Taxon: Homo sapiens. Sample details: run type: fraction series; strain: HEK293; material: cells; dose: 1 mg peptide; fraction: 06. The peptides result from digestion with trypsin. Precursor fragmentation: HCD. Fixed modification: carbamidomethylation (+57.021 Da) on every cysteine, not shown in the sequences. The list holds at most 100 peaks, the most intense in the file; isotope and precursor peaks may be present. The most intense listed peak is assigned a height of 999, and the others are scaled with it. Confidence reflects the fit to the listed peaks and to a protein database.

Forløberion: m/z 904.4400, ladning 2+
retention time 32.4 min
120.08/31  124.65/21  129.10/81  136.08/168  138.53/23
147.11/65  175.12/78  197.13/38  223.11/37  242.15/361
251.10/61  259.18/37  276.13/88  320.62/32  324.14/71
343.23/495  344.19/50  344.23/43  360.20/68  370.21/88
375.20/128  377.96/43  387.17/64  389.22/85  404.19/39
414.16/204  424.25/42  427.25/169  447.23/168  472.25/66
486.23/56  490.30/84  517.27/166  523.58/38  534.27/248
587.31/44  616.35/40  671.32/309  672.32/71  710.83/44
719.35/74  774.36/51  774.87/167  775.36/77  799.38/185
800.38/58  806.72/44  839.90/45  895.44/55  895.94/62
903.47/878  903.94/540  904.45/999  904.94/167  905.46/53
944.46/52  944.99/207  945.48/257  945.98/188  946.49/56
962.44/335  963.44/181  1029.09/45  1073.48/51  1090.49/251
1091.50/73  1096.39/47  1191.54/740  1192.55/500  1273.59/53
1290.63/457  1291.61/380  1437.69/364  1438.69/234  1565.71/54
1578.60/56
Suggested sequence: GAIQFVTQYQHSSGQR isolated at M+1 - fairly confident
PTMs: none
Elemental formula: C78H119N25O25
Theoretical neutral mass: 1805.8809 Da
Intensity explained: 64%
From protein: Protein transport protein Sec23A (SEC23A, Q15436)
Order taken from the database: G1-A2, G14-Q15
Assigned peaks:
120.08: immonium F
136.08: immonium Y
175.12: y1+
242.15: b3+
276.13: int(QF)
360.20: y3+
370.21: b4+
375.20: int(QFV)
389.22: int(IQF)
447.23: y4+
517.27: b5+
534.27: y5+
616.35: b6+
671.32: y6+
672.32: y6+ isotope
710.83: y12-NH3++
719.35: y12++
774.36: y13-H2O++
774.87: y13-NH3++
775.36: y13-NH3++ isotope
799.38: y7+
800.38: y7+ isotope
839.90: y14++
895.44: precursor-NH3++
895.94: precursor-NH3++ isotope
903.94: precursor++
904.45: precursor++ isotope
962.44: y8+
963.44: y8+ isotope
1073.48: y9-NH3+
1090.49: y9+
1091.50: y9+ isotope
1191.54: y10+
1192.55: y10+ isotope
1273.59: y11-NH3+
1290.63: y11+
1437.69: y12+
1438.69: y12+ isotope